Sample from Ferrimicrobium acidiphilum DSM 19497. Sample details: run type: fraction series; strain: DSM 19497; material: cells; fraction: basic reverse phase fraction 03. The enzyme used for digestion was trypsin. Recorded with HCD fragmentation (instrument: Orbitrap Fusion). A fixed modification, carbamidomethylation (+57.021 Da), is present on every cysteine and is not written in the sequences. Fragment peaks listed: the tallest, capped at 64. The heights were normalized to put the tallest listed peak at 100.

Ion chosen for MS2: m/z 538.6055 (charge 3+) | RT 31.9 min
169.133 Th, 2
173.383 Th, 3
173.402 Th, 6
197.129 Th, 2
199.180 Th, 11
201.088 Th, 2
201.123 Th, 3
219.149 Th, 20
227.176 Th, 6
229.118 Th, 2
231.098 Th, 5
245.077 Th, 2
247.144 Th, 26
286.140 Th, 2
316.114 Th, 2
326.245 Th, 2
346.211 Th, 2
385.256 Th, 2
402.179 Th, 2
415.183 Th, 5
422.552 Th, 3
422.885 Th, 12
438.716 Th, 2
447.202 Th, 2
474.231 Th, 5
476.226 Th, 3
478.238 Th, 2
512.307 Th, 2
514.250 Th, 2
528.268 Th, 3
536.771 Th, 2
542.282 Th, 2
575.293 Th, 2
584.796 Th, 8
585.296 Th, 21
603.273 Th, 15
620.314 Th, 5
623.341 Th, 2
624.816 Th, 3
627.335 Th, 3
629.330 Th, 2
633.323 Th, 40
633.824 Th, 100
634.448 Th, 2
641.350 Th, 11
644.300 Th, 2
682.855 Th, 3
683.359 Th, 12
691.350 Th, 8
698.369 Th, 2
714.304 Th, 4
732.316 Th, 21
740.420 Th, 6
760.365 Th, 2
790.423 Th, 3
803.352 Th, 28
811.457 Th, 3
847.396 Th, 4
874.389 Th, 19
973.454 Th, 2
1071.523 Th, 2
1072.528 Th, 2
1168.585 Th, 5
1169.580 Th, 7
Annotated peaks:
* 231.10 = y(2)+
* 474.23 = y(4)+
* 603.27 = y(5)+
* 732.32 = y(6)+
* 803.35 = y(7)+
* 402.18 = y(7)++
* 874.39 = y(8)+
* 973.45 = y(9)+
* 227.18 = b(2)+
* 326.25 = b(3)+
* 512.31 = b(5)+
* 641.35 = b(6)+
* 740.42 = b(7)+
* 811.46 = b(8)+
* 714.30 = y(6)-H2O+
* 623.34 = b(6)-H2O+
* 683.36 = b(13)-H2O++
* 199.18 = a(2)+
* 286.14 = int. VAD
* 316.11 = int. ADE
* 415.18 = int. VADE
Candidate sequences:
1) LIVADEVAAEERSPD (confidence 99%)
Modified residues: none | Chemical formula: C68H112N18O27 | Precursor mass error: +0.1 ppm | Explained intensity: 33% | Cleavages seen: 10 of 14 | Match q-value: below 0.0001 | Observed mass: 1612.795 Da | Order taken from the database: A4-D5, R12-S13, P14-D15